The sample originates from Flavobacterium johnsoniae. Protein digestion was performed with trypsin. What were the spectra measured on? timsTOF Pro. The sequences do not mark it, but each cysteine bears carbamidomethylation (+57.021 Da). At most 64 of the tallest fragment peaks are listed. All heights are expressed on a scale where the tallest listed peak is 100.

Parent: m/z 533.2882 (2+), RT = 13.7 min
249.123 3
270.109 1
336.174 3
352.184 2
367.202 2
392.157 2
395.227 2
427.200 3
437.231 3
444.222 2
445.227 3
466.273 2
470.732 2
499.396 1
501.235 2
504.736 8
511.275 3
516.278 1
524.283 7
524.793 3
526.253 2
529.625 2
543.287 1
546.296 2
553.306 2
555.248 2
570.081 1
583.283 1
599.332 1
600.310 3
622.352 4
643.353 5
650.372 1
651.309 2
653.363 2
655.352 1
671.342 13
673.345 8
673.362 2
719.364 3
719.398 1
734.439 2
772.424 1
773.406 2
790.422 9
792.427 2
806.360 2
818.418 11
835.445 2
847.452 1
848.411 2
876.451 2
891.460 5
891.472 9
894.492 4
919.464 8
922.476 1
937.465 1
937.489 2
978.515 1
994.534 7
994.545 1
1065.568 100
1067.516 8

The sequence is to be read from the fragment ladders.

The precursor sits at m/z 533.2882 with charge 2+, so the neutral mass is 1064.562 Da.

y series, C-terminal residue first, counted from water plus a proton (19.018):
y? 395.227: +376.209 = unidentified residues
y? 466.273: +71.046 = A
y? 622.352: +156.079 = a mass that would fit G + V
y? 994.534: +372.182 = unidentified residues
Difference between MH+ and the last y ion: 71.04 = A

With a proton (1.007) as the starting point, the b ladder from the N-terminus reads:
b? 444.222: +443.215 = unidentified residues
b? 543.287: +99.065 = V
b? 600.310: +57.023 = G
b? 671.342: +71.032 = A
b? 818.418: +147.076 = F
b? 919.464: +101.046 = T
Beyond the last b ion, up to the whole peptide (MH+, less water): 128.09 = K

Sequence with mass gaps: A{372.182}VGAFTK.

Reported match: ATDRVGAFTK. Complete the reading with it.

372.182 = TDR (calculated 372.176)
Calculated mass 1064.561 Da; observed 1064.562 Da.

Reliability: confident
Marked peaks: [(270.11, "b3-18"), (336.17, "b7^2"), (395.23, "y3"), (427.20, "b4-17"), (444.22, "b4"), (466.27, "y4"), (524.28, "p-18^2"), (526.25, "b5-17"), (543.29, "b5"), (583.28, "b6-17"), (600.31, "b6"), (622.35, "y6"), (643.35, "a7"), (671.34, "b7"), (790.42, "a8"), (818.42, "b8"), (876.45, "y8-17"), (891.47, "a9"), (919.46, "b9"), (994.53, "y9"), (1065.57, "p")]